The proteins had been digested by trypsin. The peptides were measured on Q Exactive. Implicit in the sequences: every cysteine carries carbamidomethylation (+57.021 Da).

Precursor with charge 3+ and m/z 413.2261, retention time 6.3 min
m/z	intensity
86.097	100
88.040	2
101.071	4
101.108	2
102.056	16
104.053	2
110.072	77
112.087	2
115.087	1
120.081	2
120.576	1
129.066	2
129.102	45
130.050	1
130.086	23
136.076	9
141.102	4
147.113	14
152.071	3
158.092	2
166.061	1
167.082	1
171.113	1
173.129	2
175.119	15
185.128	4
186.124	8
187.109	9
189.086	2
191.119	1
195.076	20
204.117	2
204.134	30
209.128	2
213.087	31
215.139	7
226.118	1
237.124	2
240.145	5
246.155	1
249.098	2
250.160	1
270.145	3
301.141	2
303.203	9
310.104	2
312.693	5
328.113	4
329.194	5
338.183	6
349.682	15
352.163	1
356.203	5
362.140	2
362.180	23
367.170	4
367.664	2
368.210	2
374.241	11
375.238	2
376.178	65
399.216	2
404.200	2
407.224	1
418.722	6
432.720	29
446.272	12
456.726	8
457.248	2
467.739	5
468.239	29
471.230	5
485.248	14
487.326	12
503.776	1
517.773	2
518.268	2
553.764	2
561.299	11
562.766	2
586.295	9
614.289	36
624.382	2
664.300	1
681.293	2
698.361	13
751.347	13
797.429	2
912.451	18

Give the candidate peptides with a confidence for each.
RQAEEHLAVGK (high)

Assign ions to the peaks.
{"86.097": "immonium L/I", "101.071": "immonium Q", "101.108": "immonium K", "102.056": "immonium E", "110.072": "immonium H", "112.087": "immonium R-17", "129.102": "y1-18", "130.086": "y1-17", "147.113": "y1", "171.113": "AV internal", "185.128": "LA internal", "186.124": "y2-18", "187.109": "y2-17", "204.134": "y2", "303.203": "y3", "312.693": "y6(2+)", "356.203": "b3", "367.170": "b6-18(2+)", "367.664": "b6-17(2+)", "368.210": "y7-18(2+)", "374.241": "y4", "376.178": "b6(2+)", "407.224": "parent-18(3+)", "432.720": "b7(2+)", "468.239": "b8(2+)", "485.248": "b4", "487.326": "y5", "517.773": "b9(2+)", "586.295": "a5", "614.289": "b5", "624.382": "y6", "751.347": "b6"}